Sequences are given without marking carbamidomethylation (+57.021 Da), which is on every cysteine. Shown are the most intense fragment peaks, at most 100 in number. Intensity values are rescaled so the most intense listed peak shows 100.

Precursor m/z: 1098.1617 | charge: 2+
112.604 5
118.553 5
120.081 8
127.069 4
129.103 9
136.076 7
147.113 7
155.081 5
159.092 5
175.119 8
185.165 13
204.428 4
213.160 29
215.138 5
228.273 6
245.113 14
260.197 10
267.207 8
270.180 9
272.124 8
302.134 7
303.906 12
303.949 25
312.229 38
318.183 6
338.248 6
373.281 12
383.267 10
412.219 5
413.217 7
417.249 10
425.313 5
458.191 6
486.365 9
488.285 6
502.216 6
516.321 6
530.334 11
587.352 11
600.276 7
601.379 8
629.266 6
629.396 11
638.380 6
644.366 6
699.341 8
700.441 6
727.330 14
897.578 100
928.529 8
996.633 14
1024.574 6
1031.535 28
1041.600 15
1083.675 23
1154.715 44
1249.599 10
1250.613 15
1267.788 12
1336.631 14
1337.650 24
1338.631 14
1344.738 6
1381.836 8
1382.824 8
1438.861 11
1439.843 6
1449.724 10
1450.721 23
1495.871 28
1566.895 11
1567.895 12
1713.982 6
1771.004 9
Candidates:
#1 IVVLGFAGGNIASVPSNLLLLK (0.99)
Modified residues: none
Formula: C103H175N25O27
Calculated mass: 2194.3089 Da
Explained intensity: 53%
Measured neutral mass: 2194.309 Da
Fragment ions: y8 897.578, y11 1154.715, b3 312.229, b2 213.160, y15 1495.871, y10 1083.675, b11 1041.600, y9 996.633, a2 185.165, y12 1267.788, y3 373.281, y16 13C 1567.895, y14 1438.861, b6 629.396, y16 1566.895, y2 260.197, y4 486.365, y1-H2O 129.103, y18 1771.004, internal VLG 270.180, y13 1381.836, b10 928.529, immonium F 120.081, y1 147.113, internal LGF 318.183, b7 700.441, y17 1713.982, b11-NH3 1024.574, internal PSNL 412.219, b4 425.313
Probably mixed in: DGVADSTVLSSMPCLLMELR (2+, m/z 1097.53): y1 175.119, b3 272.124, y3 417.249, b5 458.191, y8 1031.535, y12 1449.724

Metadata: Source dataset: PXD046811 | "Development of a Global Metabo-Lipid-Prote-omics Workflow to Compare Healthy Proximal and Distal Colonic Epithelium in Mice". The sample is from Mus musculus. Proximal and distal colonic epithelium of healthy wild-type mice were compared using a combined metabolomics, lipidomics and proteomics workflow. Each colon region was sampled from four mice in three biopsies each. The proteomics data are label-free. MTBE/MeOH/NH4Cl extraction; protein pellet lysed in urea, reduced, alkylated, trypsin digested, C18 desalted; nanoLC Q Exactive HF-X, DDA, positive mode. Experimental condition: genotype: wild type; health: healthy. Proteolysis: trypsin. Instrument: Q Exactive HF-X, HCD.